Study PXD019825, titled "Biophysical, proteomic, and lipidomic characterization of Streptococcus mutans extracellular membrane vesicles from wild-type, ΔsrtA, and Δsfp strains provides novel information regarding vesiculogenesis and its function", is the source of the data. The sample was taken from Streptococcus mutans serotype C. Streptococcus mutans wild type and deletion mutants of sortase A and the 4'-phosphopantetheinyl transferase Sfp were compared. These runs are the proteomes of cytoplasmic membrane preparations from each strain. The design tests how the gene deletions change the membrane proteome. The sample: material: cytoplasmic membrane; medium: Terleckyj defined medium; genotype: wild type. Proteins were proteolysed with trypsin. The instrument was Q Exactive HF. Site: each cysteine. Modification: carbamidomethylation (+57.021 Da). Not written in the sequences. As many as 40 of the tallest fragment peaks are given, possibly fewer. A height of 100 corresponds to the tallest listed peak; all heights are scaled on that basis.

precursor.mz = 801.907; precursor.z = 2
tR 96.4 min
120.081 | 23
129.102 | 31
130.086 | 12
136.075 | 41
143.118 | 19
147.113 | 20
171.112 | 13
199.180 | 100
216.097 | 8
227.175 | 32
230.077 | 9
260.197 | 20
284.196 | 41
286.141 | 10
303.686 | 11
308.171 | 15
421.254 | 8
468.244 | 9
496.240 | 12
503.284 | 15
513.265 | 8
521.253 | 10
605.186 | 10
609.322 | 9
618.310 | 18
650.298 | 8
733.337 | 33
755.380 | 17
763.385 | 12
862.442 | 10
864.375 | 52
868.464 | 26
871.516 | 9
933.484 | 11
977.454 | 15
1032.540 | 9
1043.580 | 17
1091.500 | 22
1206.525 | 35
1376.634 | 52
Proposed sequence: LIGLDNLMDDNEIK
How sure: 0.99
Molecular formula: C68H115N17O25S | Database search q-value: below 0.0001 | Taxon: Streptococcus mutans | Residues whose order the peaks leave open: N11-E12
Identified fragments: 129.102 (y(1)-H2O), 130.086 (y(1)-NH3), 143.118 (IG-CO internal), 147.113 (y(1)), 171.112 (IG internal), 199.180 (a(2)), 227.175 (b(2)), 230.077 (DN internal), 260.197 (y(2)), 284.196 (b(3)), 286.141 (GLD internal), 503.284 (y(4)), 609.322 (b(6)-NH3), 618.310 (y(5)), 733.337 (y(6)), 864.375 (y(7)), 977.454 (y(8)), 1091.500 (y(9)), 1206.525 (y(10)), 1376.634 (y(12))